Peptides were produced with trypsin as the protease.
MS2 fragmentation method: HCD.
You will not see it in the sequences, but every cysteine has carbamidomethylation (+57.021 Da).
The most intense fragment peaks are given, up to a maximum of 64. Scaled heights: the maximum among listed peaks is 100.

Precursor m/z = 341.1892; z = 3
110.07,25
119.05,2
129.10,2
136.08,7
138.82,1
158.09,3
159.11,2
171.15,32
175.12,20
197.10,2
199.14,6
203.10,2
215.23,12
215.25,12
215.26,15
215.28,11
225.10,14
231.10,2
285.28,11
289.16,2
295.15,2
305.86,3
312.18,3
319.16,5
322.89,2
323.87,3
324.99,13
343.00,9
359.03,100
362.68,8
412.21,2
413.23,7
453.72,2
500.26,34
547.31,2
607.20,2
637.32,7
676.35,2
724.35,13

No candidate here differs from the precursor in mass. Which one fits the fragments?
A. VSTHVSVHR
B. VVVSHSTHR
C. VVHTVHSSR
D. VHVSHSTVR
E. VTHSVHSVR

B: VVVSHSTHR.

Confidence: very strong
Assigned peaks:
110.07 Imm-H
158.09 y1-NH3
171.15 a2
175.12 y1
197.10 internal-SH-CO
199.14 b2
225.10 internal-SH
295.15 y2-NH3
312.18 y2
319.16 y5^2
362.68 y6^2
412.21 y7^2
413.23 y3
500.26 y4
637.32 y5
724.35 y6